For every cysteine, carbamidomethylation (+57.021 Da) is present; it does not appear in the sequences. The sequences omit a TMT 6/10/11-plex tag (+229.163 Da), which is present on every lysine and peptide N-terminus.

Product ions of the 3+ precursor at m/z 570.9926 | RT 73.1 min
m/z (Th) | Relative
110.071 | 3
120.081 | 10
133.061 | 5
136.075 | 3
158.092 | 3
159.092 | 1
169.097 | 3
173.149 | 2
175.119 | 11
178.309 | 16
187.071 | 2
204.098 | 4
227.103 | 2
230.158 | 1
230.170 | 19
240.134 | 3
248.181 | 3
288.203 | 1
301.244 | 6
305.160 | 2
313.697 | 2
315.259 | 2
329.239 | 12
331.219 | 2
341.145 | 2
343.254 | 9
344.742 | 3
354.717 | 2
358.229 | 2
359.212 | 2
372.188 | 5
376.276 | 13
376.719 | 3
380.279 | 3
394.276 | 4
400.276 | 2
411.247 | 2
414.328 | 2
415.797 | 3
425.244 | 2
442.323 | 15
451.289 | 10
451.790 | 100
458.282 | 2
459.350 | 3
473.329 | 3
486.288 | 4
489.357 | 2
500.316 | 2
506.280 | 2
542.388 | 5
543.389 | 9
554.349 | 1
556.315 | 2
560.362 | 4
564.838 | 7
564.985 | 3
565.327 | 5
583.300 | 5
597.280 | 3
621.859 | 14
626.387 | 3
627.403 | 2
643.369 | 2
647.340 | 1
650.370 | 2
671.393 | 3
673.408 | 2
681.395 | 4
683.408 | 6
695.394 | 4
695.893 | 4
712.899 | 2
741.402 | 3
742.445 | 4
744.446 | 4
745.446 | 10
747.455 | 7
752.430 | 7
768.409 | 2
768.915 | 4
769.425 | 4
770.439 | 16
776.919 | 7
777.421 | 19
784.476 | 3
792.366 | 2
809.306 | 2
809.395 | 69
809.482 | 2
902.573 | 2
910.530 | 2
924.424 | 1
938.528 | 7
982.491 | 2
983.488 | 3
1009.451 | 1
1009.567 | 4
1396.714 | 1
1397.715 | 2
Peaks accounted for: 175.119 (y1 +R) | 583.300 (y4 +NFF) | 809.395 (y6 +PE) | 924.424 (y7 +D) | 331.219 (b1 +T) | 344.742 (b2^2 +K) | 394.276 (b3^2 +V) | 902.573 (b4 +D) | 451.790 (b4^2) | 500.316 (b5^2 +P) | 564.838 (b6^2 +E) | 621.859 (b7^2 +N) | 695.394 (b8^2 +F) | 158.092 (y1-NH3) | 305.160 (y2-NH3) | 792.366 (y6-NH3) | 564.985 (precursor-H2O^3) | 227.103 (internal-PE) | 341.145 (internal-PEN) | 120.081 (imm F) | 230.170 (tag ion) | 695.893 (b8^2+i)
Best match: TKVDPENFFR
ID confidence: 99%
Lower-ranked matches: n/a
PTMs: only the fixed ones
Intensity explained: 45%
Backbone bonds with an ion: 9 of 9
Order taken from the database: none

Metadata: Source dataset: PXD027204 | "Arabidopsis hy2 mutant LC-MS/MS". Source species: Arabidopsis thaliana. Digestion enzyme: trypsin. MS2 spectra: HCD, acquired on Orbitrap Fusion Lumos.